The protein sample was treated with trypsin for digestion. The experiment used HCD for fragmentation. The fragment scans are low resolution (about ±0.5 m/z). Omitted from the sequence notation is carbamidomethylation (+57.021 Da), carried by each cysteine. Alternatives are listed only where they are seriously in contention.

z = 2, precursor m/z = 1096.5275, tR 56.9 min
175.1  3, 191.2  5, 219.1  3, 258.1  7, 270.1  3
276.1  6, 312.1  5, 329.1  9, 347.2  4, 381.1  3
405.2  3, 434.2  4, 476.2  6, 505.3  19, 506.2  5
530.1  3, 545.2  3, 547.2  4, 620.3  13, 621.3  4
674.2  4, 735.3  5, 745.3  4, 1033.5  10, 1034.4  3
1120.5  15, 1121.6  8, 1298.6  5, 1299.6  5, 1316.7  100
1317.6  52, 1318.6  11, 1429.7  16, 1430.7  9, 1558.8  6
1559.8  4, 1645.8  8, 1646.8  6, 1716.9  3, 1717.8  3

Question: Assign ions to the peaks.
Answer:
175.1  y(1)
434.2  y(4)
505.3  y(5)
620.3  y(6)
1033.5  y(10)
1120.5  y(11)
1316.7  y(13)
1429.7  y(14)
1558.8  y(15)
1645.8  y(16)
1716.9  y(17)
219.1  b(2)
347.2  b(3)
476.2  b(4)
547.2  b(5)
1298.6  y(13)-H2O
329.1  b(3)-H2O
530.1  b(5)-NH3
745.3  b(7)-H2O
191.2  a(2)
506.2  y(5)+i
621.3  y(6)+i
1034.4  y(10)+i
1121.6  y(11)+i
1317.6  y(13)+i
1430.7  y(14)+i
1559.8  y(15)+i
1646.8  y(16)+i
1717.8  y(17)+i

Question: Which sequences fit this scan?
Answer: AFQEASELPVSGQLDDATSAR (0.99)

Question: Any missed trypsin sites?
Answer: No.